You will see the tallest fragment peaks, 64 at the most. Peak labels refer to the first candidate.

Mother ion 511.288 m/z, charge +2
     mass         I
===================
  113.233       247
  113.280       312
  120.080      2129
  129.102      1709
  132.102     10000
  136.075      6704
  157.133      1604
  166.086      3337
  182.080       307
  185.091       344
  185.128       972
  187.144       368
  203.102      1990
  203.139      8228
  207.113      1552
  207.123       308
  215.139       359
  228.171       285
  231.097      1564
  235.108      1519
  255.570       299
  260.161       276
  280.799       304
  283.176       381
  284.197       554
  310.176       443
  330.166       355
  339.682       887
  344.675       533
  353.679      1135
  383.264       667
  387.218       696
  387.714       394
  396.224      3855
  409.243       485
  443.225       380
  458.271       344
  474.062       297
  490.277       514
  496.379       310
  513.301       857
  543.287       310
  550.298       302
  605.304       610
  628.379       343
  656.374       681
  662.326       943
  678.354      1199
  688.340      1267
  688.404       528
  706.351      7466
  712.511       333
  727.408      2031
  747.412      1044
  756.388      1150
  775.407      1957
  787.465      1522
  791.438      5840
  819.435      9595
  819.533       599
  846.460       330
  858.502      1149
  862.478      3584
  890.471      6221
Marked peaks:
m/z 132.102: y1
m/z 136.075: imm Y
m/z 185.128: y2-18
m/z 187.144: internal-TI-28
m/z 203.139: y2
m/z 207.113: a2
m/z 215.139: internal-TI
m/z 235.108: b2
m/z 330.166: internal-DTI
m/z 344.675: b6-18^2
m/z 353.679: b6^2
m/z 490.277: b4
m/z 605.304: b5
m/z 678.354: a6
m/z 688.340: b6-18
m/z 688.404: y6
m/z 706.351: b6
m/z 787.465: y7
m/z 791.438: a7
m/z 819.435: b7
m/z 858.502: y8
m/z 862.478: a8
m/z 890.471: b8
Best candidate: YAVRDTIAL 99%
Measured neutral mass: 1020.561 Da
Stretches of unproven order: none

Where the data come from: The origin of the sample is Homo sapiens. Sample details: strain: LP-1; material: cell line MHC class I immunopeptides; extract: 35% acetonitrile C18 elution. A protease was not used on the sample before the peptides were measured. Note that the data were acquired on Q Exactive with HCD fragmentation.